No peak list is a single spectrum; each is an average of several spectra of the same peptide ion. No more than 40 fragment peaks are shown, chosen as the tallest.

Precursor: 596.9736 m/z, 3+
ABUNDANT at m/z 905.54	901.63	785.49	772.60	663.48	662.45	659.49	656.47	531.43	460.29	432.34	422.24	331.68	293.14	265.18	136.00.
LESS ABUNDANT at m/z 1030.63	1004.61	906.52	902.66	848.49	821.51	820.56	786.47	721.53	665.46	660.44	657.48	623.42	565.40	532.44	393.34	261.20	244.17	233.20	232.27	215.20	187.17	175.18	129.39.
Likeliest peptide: M[+15.9949]RGVPVEVGGEPGYAVR (confidence 0.99)
Mods: oxidation on M1; Monoisotopic mass: 1787.8989 Da; Share of listed intensity explained: 53%
Marked peaks: {"imm(Y)": 136.00, "y1": 175.18, "y6++": 331.68, "b7++": 393.34, "a4": 432.34, "b4": 460.29, "y5": 565.40, "b6": 656.47, "y6": 662.45, "y6 iso1": 663.48, "y13++": 665.46, "b7": 785.49, "b7 iso1": 786.47, "y8": 848.49, "y9": 905.54, "y9 iso1": 906.52, "y10": 1004.61}

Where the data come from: The origin of the sample is Zea mays. MS/MS fragmentation: HCD. Fragment m/z values are accurate only to about 0.5.